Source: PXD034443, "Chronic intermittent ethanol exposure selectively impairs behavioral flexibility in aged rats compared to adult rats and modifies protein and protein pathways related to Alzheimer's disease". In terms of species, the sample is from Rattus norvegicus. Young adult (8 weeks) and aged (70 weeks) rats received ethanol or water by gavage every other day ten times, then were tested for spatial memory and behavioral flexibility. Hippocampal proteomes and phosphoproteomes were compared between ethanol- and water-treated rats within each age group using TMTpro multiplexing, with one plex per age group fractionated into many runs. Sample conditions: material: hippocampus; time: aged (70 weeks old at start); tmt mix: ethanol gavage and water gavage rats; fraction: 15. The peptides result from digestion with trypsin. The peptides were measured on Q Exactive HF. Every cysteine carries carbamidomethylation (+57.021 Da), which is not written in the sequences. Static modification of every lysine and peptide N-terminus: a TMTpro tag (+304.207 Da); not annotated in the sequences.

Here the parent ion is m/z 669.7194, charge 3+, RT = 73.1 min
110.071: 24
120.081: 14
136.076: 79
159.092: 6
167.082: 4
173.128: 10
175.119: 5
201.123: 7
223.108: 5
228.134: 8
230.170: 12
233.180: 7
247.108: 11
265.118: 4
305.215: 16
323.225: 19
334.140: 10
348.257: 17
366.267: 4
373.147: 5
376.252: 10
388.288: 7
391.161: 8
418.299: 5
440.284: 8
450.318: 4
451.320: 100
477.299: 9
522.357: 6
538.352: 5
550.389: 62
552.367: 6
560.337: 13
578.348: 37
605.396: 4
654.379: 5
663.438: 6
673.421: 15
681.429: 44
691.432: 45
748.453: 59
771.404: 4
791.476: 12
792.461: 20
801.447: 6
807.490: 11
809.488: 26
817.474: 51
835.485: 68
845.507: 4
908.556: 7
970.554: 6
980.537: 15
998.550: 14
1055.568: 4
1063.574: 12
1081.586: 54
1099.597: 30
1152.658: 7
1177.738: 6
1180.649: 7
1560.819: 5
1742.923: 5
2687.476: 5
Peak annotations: 451.320 y1+ | 550.389 y2+ | 681.429 y3+ | 809.488 y4+ | 908.556 y5+ | 376.252 b1+ | 477.299 b2+ | 578.348 b3+ | 691.432 b4+ | 748.453 b5+ | 835.485 b6+ | 998.550 b7+ | 1099.597 b8+ | 791.476 y4-H2O+ | 792.461 y4-NH3+ | 560.337 b3-H2O+ | 673.421 b4-H2O+ | 817.474 b6-H2O+ | 980.537 b7-H2O+ | 1081.586 b8-H2O+ | 1180.649 b9-H2O+ | 348.257 a1+ | 663.438 a4+ | 807.490 a6+ | 970.554 a7+ | 173.128 int(TV-CO) | 201.123 int(TV) | 228.134 int(VQ) | 247.108 int(YT-H2O) | 265.118 int(YT) | 136.076 Imm-Y | 305.215 tag ion
Best hit: ATTLGSYTVQMVK (confidence 0.99)
Modifications: only the fixed ones; Molecular formula: C77[13C]14H153N17[15N]4O26S; Cleavages seen: 12 of 12; Measured neutral mass: 2006.136 Da; Order not fixed by the main ion series: none